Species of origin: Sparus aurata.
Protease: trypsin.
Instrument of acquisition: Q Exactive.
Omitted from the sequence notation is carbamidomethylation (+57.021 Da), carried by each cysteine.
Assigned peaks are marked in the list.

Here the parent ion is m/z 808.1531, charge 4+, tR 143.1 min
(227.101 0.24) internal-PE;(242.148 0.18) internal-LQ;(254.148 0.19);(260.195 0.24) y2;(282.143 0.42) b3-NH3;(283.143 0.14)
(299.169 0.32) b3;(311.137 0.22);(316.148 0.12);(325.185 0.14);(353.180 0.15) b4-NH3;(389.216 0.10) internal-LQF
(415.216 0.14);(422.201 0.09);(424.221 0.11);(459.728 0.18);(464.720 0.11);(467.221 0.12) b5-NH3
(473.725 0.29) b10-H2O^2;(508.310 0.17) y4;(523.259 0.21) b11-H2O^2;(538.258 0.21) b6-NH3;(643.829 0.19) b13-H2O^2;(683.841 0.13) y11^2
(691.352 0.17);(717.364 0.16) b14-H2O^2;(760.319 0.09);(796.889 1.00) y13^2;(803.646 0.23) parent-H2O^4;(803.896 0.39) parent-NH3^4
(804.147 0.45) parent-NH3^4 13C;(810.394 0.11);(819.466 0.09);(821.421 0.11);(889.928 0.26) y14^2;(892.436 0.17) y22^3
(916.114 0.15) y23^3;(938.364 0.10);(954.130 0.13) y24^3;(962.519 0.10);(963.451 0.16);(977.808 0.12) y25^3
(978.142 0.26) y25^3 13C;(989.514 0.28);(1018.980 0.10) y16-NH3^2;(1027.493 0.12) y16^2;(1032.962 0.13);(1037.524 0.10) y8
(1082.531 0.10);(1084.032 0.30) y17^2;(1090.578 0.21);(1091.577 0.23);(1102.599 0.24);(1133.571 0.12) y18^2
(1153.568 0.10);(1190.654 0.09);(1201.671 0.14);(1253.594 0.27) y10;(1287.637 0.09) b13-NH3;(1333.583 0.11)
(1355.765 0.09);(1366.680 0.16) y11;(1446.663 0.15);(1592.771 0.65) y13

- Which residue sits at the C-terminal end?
  Lysine, symbol K.

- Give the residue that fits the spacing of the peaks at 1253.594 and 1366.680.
  Observed 113.086, residue mass 113.084, matched to leucine or isoleucine (L/I).

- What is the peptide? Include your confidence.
  - QGLANAGQSHVLQFWPELSEEERDTFLK: 0.99

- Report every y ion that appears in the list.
  y2, y4, y8, y10, y11, y13, y14, y16, y17, y18, y22, y23, y24 and y25.

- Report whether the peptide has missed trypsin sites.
  The number of missed sites is 1: after R23.